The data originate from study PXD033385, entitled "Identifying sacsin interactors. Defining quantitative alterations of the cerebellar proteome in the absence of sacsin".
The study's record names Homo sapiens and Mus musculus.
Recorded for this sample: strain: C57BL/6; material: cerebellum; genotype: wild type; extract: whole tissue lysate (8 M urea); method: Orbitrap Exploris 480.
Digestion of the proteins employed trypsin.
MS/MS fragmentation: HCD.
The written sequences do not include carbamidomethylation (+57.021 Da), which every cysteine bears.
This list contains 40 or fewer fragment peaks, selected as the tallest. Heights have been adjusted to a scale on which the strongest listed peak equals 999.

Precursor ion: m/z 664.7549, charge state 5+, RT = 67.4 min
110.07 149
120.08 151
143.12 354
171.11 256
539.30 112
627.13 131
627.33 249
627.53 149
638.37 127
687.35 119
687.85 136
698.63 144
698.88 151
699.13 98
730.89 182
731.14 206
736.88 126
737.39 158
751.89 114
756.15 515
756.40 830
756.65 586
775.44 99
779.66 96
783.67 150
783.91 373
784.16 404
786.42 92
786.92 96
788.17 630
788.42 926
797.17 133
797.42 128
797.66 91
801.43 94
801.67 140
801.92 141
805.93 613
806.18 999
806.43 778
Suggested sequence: VAQTEFDRQAEVTRLLLEGISSTHVNHLR
Est. probability: 60%
Precursor neutral mass: 3318.738 Da
Ion assignments: 110.07 [imm. H], 120.08 [imm. F], 143.12 [a(2)], 171.11 [b(2)], 539.30 [y(4)], 638.37 [y(5)], 775.44 [y(6)], 786.42 [b(21)(3+)], 788.42 [y(14)(2+)]